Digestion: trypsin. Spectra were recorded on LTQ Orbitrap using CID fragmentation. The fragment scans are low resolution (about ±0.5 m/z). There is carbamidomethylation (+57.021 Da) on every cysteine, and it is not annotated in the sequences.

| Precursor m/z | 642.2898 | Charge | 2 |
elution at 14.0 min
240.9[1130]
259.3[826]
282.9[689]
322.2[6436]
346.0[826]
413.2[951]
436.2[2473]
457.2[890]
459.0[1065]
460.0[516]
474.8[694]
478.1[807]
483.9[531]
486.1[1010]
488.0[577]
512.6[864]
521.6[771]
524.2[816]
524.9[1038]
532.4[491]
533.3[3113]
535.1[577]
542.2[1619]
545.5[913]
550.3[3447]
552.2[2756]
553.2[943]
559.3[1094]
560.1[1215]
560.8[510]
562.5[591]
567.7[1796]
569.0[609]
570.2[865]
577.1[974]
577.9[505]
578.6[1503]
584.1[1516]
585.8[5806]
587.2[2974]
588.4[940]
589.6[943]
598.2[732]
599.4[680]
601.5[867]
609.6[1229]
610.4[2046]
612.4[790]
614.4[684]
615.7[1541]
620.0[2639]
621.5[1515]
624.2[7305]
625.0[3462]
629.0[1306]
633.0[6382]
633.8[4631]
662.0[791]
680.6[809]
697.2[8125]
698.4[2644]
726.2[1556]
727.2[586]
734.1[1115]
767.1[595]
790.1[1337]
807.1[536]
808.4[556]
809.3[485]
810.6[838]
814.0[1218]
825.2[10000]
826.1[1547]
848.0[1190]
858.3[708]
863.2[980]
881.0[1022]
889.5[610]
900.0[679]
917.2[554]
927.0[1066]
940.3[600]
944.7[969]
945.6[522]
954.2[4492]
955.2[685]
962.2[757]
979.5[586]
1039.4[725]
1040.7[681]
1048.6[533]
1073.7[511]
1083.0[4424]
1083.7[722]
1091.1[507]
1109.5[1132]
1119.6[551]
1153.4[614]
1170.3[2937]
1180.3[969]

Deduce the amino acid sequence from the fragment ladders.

Neutral precursor mass: 1282.565 Da, from m/z 642.2898 at charge 2+.

y ions read from the C-terminal end; the starting point is water plus a proton (19.018):
y2 322.2: +303.2 = a mass that would fit F + R, or M(+15.99) + R
y3 436.2: +114.0 = N
y4 550.3: +114.1 = N
y5 697.2: +146.9 = a gap consistent with F, or M(+15.99)
y6 825.2: +128.0 = K/Q
y7 940.3: +115.1 = D
y9 1170.3: +230.0 = a mass that would fit D + D, or E + T, or M + V
Gap from the last y ion to MH+: 113.3 = L/I

b ions read from the N-terminal end; the starting point is a proton (1.007):
b? 459.0: +458.0 = a gap, left open
b? 587.2: +128.2 = K/Q
b? 734.1: +146.9 = a gap consistent with F, or M(+15.99)
b? 962.2: +228.1 = a mass that would fit D + L/I, or E + V, or M + P, or N + N
b? 1109.5: +147.3 = F
From the end of the b ladder to the whole peptide (MH+, less water): 156.1 = R

These singly charged ions give only part of the sequence: L[230.0 Da]D(K/Q)[146.9 Da]NNFR. Mass does not tell L from I, so L stands for either.

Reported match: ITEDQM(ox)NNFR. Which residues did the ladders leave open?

TE accounts for the 230.0 gap (calc. 230.090).
M(ox) accounts for the 146.9 gap (calc. 147.035).
The whole peptide comes to 1282.561 Da, against 1282.565 measured.

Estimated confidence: secure
Fragment assignments:
322.2	y2
413.2	y6++
436.2	y3
459.0	b4
535.1	y8++
550.3	y4
570.2	b5-NH3
585.8	y9++
587.2	b5
633.0	precursor-H2O++
697.2	y5
698.4	y5 M+1
734.1	b6
808.4	y6-NH3
825.2	y6
826.1	y6 M+1
940.3	y7
962.2	b8
1109.5	b9
1153.4	y9-NH3
1170.3	y9